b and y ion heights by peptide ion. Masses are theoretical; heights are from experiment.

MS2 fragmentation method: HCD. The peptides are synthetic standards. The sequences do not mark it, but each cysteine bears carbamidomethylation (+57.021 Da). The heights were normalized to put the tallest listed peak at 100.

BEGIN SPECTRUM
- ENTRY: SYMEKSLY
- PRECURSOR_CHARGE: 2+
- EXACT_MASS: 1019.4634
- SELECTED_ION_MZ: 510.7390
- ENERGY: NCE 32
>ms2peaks
182.081: 92% (y1)
251.103: 74% (b2)
295.165: 5% (y2)
382.143: 10% (b3)
510.292: 65% (y4)
511.186: 7% (b4)
639.335: 54% (y5)
726.313: 22% (b6)
770.375: 100% (y6)
839.397: 8% (b7)
END SPECTRUM

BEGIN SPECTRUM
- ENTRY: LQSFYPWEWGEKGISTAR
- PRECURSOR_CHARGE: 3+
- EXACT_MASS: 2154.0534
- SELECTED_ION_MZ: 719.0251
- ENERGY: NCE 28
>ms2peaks
175.119: 2% (y1)
242.150: 35% (b2)
329.182: 8% (b3)
434.236: 3% (y4)
459.754: 2% (y9^2)
547.320: 1% (y5)
552.793: 4% (y10^2)
604.341: 6% (y6)
617.315: 3% (y11^2)
639.314: 1% (b5)
710.354: 8% (y12^2)
732.436: 3% (y7)
758.881: 100% (y13^2)
840.412: 38% (y14^2)
861.479: 1% (y8)
913.947: 16% (y15^2)
918.500: 10% (y9)
957.463: 85% (y16^2)
1021.492: 2% (y17^2)
1104.580: 10% (y10)
1233.622: 5% (y11)
1419.702: 4% (y12)
1516.754: 8% (y13)
END SPECTRUM

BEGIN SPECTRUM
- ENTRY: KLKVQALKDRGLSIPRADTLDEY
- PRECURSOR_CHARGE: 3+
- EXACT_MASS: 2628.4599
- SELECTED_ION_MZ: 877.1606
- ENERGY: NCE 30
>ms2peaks
182.081: 24% (y1)
242.186: 37% (b2)
311.124: 4% (y2)
370.281: 18% (b3)
469.350: 10% (b4)
597.408: 4% (b5)
640.282: 4% (y5)
775.991: 7% (b14^2)
781.529: 4% (b7)
803.415: 22% (y14^2)
860.929: 9% (y15^2)
924.976: 9% (y16^2)
981.518: 16% (y17^2)
995.600: 13% (b18^2)
1017.037: 37% (y18^2)
1079.500: 9% (y9)
1081.066: 75% (y19^2)
1130.600: 100% (y20^2)
1160.179: 9% (b21^2)
1194.648: 63% (y21^2)
1224.700: 7% (b22^2)
1251.190: 28% (y22^2)
END SPECTRUM

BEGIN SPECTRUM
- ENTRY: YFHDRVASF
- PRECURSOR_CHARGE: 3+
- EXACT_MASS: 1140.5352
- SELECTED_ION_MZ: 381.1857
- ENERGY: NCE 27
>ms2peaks
166.086: 86% (y1)
253.118: 13% (y2)
311.139: 9% (b2)
360.167: 47% (b5^2)
409.701: 48% (b6^2)
416.209: 12% (y7^2)
445.219: 100% (b7^2)
448.198: 10% (b3)
488.735: 88% (b8^2)
489.743: 21% (y8^2)
563.225: 2% (b4)
694.352: 7% (y6)
719.326: 10% (b5)
818.394: 4% (b6)
831.411: 1% (y7)
889.432: 10% (b7)
END SPECTRUM

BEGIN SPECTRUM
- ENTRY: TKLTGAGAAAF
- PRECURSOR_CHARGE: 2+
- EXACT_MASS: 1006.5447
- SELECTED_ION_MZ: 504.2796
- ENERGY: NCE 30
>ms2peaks
166.086: 100% (y1)
230.150: 7% (b2)
237.123: 37% (y2)
308.160: 3% (y3)
315.184: 1% (b7^2)
343.234: 4% (b3)
350.703: 12% (b8^2)
386.222: 7% (b9^2)
421.740: 1% (b10^2)
444.282: 4% (b4)
564.278: 2% (y7)
572.340: 8% (b6)
629.362: 7% (b7)
665.325: 2% (y8)
700.399: 25% (b8)
771.436: 50% (b9)
778.409: 1% (y9)
842.473: 34% (b10)
END SPECTRUM

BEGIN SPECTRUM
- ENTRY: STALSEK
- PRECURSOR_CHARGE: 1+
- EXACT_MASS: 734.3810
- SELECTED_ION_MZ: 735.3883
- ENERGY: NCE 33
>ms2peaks
147.113: 25% (y1)
189.087: 11% (b2)
260.124: 53% (b3)
276.155: 25% (y2)
363.187: 100% (y3)
373.208: 19% (b4)
460.240: 11% (b5)
476.271: 37% (y4)
547.309: 26% (y5)
648.356: 5% (y6)
END SPECTRUM